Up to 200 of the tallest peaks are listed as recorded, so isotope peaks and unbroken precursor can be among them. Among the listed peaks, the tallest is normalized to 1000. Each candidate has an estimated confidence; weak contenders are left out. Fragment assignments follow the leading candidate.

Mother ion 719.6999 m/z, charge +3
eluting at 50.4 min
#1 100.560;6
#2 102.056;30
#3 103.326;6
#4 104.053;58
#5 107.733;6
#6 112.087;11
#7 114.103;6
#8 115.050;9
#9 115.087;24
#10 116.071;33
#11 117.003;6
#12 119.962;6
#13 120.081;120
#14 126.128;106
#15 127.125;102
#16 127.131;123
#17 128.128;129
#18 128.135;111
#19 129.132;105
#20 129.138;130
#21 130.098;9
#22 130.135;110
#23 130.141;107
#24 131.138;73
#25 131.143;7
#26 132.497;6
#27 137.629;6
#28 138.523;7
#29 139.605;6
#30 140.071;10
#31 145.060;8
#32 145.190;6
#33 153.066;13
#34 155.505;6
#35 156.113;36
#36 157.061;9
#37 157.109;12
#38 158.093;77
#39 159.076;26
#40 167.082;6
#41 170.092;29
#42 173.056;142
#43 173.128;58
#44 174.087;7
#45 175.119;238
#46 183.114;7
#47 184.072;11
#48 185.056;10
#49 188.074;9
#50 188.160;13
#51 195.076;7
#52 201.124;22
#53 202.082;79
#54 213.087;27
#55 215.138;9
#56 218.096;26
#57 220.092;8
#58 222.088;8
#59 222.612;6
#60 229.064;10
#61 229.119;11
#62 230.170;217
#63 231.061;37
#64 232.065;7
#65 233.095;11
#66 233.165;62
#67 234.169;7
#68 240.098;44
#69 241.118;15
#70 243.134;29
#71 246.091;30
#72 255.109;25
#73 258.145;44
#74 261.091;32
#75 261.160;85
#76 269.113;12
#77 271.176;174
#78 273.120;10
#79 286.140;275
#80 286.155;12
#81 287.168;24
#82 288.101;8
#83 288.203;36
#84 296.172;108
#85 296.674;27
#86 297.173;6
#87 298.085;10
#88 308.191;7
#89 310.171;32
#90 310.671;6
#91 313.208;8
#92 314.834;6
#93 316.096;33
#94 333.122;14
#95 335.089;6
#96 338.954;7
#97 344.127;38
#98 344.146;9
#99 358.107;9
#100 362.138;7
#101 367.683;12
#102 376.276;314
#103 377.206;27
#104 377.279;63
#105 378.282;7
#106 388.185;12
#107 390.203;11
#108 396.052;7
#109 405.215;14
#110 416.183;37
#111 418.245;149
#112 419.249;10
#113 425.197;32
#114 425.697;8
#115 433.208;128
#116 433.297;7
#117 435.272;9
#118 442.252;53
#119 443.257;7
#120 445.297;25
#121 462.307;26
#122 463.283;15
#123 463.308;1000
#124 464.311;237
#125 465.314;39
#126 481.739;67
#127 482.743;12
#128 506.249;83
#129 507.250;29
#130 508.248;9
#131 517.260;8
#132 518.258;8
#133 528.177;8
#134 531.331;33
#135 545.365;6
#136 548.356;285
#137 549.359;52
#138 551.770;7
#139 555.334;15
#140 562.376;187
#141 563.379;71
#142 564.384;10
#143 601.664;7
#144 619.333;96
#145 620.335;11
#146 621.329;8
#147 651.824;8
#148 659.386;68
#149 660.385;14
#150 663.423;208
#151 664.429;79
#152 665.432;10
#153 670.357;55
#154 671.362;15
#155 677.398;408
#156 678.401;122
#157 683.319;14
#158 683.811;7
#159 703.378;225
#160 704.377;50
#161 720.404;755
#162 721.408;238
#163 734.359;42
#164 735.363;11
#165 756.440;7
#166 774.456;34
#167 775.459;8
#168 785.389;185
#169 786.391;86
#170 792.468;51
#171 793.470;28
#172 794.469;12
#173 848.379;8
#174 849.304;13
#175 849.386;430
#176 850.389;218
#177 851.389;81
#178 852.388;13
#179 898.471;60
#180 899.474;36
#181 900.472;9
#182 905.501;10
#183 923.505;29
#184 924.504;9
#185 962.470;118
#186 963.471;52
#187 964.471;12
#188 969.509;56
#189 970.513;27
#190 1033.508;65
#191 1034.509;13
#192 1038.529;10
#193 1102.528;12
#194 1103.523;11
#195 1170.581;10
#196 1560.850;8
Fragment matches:
y1	376.276
y2	463.308
y3	562.376
y4	663.423
y5	792.468
y6	923.505
b1	377.206
b2	506.249
b3	619.333
b4	734.359
b5	849.386
b6	962.470
b7	1033.508
y2-H2O	445.297
y5-H2O	774.456
y6-H2O	905.501
b2-CH4SO	442.252
b3-CH4SO	555.334
b4-CH4SO	670.357
b5-CH4SO	785.389
b6-CH4SO	898.471
b7-CH4SO	969.509
b8-H2O	1102.528
b9-CH4SO	1170.581
int. ASN-H2O	255.109
int. ASN	273.120
int. SNM	333.122
int. MET-H2O	344.127
int. IDD	344.146
int. MET	362.138
immonium E	102.056
immonium M	104.053
tag ion	230.170
tag reporter	126.128
tag reporter	127.125
tag reporter	127.131
tag reporter	128.128
tag reporter	128.135
tag reporter	129.132
tag reporter	129.138
tag reporter	130.135
tag reporter	130.141
tag reporter	131.138
tag reporter	131.143
y1 iso1	377.279
y1 iso2	378.282
b2-CH4SO iso1	443.257
y2 iso1	464.311
y2 iso2	465.314
b2 iso1	507.250
y3 iso1	563.379
y3 iso2	564.384
b3 iso1	620.335
y4 iso1	664.429
y4 iso2	665.432
b4-CH4SO iso1	671.362
b4 iso1	735.363
y5-H2O iso1	775.459
b5-CH4SO iso1	786.391
y5 iso1	793.470
y5 iso2	794.469
b5 iso1	850.389
b5 iso2	851.389
b5 iso3	852.388
b6-CH4SO iso1	899.474
b6-CH4SO iso2	900.472
y6 iso1	924.504
b6 iso1	963.471
b6 iso2	964.471
b7-CH4SO iso1	970.513
b7 iso1	1034.509
b8-H2O iso1	1103.523
First choice: [+229.1629]-M[+15.9949]EIDDLASNMETVSK[+229.1629]
Reliability: 0.99
Could also be: none
Modifications: a TMT 6/10/11-plex tag on the N-terminus, oxidation on M1 and a TMT 6/10/11-plex tag on K15; Molecular formula: C84[13C]8H155N19[15N]2O33S2; Calculated monoisotopic mass: 2156.0747 Da; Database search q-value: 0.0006; Protein match: Myosin-4 (Myh4, Q5SX39); Protein's organism: Mus musculus; Neutral mass: 2156.078 Da; Stretches of unproven order: S8-N9

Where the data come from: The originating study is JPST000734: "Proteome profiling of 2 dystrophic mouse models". Sample: Mus musculus. Sample details: strain: C57BL/6 background; material: tibialis anterior muscle; health: mixed: healthy and Duchenne muscular dystrophy models; time: 80 weeks of age; multiplexed genotypes: wild type, mdx, mdx52 (3 mice each); fraction: IEF fraction 09. Protease: trypsin. Data were collected with HCD fragmentation on Q Exactive.